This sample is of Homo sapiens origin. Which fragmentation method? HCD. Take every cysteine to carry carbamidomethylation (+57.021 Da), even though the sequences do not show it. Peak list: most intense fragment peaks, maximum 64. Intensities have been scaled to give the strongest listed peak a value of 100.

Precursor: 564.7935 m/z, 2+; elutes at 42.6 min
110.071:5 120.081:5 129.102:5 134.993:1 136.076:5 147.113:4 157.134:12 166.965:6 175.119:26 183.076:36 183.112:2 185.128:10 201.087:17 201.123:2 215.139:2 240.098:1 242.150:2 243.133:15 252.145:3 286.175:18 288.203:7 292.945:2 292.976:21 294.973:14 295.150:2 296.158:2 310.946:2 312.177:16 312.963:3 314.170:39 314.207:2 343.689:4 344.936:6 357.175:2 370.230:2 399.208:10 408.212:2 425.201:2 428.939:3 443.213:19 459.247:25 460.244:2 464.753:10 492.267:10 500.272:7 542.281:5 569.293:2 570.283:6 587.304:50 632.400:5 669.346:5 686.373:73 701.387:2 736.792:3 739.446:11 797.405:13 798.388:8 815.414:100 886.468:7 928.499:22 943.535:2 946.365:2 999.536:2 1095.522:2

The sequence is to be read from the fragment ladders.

A neutral mass of 1127.572 Da follows from the precursor at m/z 564.7935 with charge 2+.

Starting from water plus a proton (19.018), the y series reads from the C-terminus:
y1 175.119: +156.101 = R
y2 312.177: +137.058 = H
y3 459.247: +147.070 = F
y4 587.304: +128.057 = Q
y5 686.373: +99.069 = V
y6 815.414: +129.041 = E
y7 928.499: +113.085 = L/I
y8 999.536: +71.037 = A
Last y ion to whole peptide (MH+): 129.04 = perhaps E

b fragments, read from the N-terminus, starting with one proton (1.007):
b2 201.087: +200.080 = a gap that fits A + E (order open)
b3 314.170: +113.083 = L/I
b4 443.213: +129.043 = E
b5 542.281: +99.068 = V

The steps fix <gap 129.04>ALEVQFHR, where a mass stands for residues that they leave open. Each L may be isoleucine.

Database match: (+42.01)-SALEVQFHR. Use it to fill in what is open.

(+42.01)-S weighs 129.043, for the gap of 129.04.
The peptide's calculated mass is 1127.572 Da.

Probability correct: 99%
Ions assigned:
110.071 imm H
120.081 imm F
157.134 AL-CO internal
175.119 y1
183.076 b2-H2O
185.128 AL internal
201.087 b2
215.139 LE-CO internal
243.133 LE internal
286.175 a3
295.150 y2-NH3
296.158 b3-H2O
312.177 y2
314.170 b3
343.689 y5 2+
357.175 EVQ internal
399.208 y6-H2O 2+
408.212 y6 2+
425.201 b4-H2O
443.213 b4
459.247 y3
464.753 y7 2+
500.272 y8 2+
542.281 b5
569.293 y4-H2O
570.283 y4-NH3
587.304 y4
669.346 y5-NH3
686.373 y5
797.405 y6-H2O
798.388 y6-NH3
815.414 y6
928.499 y7
999.536 y8